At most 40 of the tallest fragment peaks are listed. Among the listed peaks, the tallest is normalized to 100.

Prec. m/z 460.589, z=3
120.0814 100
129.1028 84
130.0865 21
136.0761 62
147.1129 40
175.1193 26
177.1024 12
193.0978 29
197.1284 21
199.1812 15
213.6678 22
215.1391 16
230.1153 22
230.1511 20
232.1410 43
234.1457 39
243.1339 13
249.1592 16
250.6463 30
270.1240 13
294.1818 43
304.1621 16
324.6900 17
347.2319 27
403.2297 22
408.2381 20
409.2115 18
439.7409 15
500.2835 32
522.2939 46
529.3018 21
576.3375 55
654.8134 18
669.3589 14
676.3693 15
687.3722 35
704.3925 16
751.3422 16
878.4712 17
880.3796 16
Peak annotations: {"120.08": "immonium F", "129.10": "y1-H2O", "130.09": "y1-NH3", "147.11": "y1", "230.15": "b2", "234.15": "y2", "347.23": "y3", "529.30": "b5", "576.34": "y5", "676.37": "b6", "687.37": "y6-NH3", "704.39": "y6"}
Peptide: TKIEGFQTQISK (very strong)
Mods: none
Share of listed intensity explained: 42%
Cleavages seen: 7 of 11
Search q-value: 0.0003
Organism: Danio rerio

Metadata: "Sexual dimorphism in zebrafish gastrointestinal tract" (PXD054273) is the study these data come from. Derived from Danio rerio. Recorded for this sample: material: gastrointestinal tract. The sample was digested using trypsin. Mass spectrometer Q Exactive HF, fragmentation HCD.